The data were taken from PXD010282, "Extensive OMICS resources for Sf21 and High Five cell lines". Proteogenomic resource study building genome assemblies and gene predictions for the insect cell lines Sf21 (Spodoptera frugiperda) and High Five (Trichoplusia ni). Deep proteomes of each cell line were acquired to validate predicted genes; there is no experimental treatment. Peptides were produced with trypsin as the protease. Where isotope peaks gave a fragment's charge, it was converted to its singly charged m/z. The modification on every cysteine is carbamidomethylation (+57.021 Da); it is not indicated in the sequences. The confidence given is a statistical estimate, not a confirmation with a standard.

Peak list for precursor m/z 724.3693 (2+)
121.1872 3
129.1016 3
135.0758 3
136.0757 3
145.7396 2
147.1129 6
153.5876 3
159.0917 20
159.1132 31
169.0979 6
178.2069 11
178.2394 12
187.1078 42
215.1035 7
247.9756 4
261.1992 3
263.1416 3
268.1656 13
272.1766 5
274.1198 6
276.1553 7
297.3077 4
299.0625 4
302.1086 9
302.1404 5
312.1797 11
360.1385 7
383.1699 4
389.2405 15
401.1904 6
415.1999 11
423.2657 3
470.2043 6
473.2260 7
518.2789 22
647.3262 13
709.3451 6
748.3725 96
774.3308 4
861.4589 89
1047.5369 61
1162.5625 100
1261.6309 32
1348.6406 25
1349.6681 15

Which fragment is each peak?
y1 147.11
y2 276.16
y3 389.24
y4 518.28
y5 647.33
y6 748.37
y7 861.46
y8 1047.54
y9 1162.56
y10 1261.63
b2 187.11
y1-H2O 129.10
b2-H2O 169.10
b3-H2O 268.17
a2 159.11
internal VD 215.10
internal TEE 360.14
internal DWL 415.20
internal LTEE 473.23
immonium W 159.09

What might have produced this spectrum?
VSVDWLTEELEK
Probability correct: 0.99

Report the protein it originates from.
Probable elongation factor 1-delta isoform X1 (LOC113496314, A0A7E5VSF0, Trichoplusia ni), residues 244 to 255.

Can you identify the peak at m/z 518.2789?
Ion y4 is the peak at m/z 518.2789: the last 4 residues (ELEK), charge 1+.

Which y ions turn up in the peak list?
y1, y2, y3, y4, y5, y6, y7, y8, y9 and y10.